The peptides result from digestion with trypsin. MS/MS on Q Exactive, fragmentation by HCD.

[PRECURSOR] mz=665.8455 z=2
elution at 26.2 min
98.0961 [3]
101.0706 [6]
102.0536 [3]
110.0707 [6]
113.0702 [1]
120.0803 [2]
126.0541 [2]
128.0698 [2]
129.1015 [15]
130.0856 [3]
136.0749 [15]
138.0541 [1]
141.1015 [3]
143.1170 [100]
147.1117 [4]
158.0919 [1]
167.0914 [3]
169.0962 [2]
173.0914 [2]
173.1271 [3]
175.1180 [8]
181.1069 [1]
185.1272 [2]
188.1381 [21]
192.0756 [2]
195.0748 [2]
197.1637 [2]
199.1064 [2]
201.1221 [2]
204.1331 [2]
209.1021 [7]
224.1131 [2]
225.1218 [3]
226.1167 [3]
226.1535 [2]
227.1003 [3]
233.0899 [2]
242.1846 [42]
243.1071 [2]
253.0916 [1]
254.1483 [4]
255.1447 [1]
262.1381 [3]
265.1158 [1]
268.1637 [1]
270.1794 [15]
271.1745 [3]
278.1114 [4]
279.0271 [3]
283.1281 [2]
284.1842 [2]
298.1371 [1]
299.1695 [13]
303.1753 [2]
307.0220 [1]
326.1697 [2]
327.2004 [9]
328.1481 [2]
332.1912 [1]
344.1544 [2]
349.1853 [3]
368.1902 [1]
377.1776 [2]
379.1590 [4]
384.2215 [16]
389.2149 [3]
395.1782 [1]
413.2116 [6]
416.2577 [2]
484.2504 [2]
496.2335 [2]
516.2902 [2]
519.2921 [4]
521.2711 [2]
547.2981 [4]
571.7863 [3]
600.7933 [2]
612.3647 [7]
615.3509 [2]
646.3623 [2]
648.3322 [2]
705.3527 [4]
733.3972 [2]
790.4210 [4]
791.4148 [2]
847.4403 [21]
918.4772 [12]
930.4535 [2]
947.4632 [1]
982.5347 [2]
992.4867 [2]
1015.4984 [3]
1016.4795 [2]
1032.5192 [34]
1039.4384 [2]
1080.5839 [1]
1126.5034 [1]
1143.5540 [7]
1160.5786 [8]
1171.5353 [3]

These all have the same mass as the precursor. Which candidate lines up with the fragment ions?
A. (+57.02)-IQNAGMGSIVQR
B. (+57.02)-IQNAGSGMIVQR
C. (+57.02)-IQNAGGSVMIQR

(C)

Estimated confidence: 0.90
Assignments: 101.0706 = imm(Q) | 143.1170 = a1 | 158.0919 = y1-NH3 | 175.1180 = y1 | 243.1071 = internal QN | 271.1745 = a2 | 299.1695 = b2 | 303.1753 = y2 | 413.2116 = b3 | 416.2577 = y3 | 484.2504 = b4 | 547.2981 = y4 | 571.7863 = y11-H2O(2+) | 646.3623 = y5 | 733.3972 = y6 | 790.4210 = y7 | 847.4403 = y8 | 918.4772 = y9 | 1015.4984 = y10-NH3 | 1032.5192 = y10 | 1143.5540 = y11-NH3 | 1160.5786 = y11